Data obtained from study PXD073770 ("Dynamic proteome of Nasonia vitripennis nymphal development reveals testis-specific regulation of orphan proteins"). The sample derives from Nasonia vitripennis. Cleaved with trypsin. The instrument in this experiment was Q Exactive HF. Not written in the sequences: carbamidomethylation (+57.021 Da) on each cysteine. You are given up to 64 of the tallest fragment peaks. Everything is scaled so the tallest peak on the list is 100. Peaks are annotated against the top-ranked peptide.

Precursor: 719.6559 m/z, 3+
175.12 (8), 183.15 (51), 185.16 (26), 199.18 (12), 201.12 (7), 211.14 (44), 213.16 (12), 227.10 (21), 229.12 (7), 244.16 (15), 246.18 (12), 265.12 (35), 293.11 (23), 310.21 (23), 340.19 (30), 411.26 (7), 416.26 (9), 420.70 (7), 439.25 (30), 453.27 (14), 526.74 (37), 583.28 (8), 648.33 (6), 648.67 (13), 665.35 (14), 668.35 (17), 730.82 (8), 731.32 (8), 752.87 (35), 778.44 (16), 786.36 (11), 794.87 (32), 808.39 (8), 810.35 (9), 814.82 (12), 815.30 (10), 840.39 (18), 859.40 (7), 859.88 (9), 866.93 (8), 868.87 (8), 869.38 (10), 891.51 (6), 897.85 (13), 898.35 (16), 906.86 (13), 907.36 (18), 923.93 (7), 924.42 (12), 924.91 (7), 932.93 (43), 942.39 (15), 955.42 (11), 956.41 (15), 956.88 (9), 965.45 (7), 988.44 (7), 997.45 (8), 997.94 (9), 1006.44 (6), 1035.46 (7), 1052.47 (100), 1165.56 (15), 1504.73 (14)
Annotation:
b8-H2O 1052.47
y15²⁺ 932.93
a2 265.12
y13²⁺ 794.87
b2 293.11
y8-NH3 956.41
b7-H2O 924.42
y2 246.18
y8-H2O 955.42
y13-NH3²⁺ 786.36
y7 810.35
y16²⁺ 997.45
y16-H2O²⁺ 988.44
y15-H2O²⁺ 923.93
y14²⁺ 859.40
Sequences that fit:
* YEFEPYLQNYENPSVVK with a calcium ion in place of two protons (+37.947 Da) (unlocalised): about even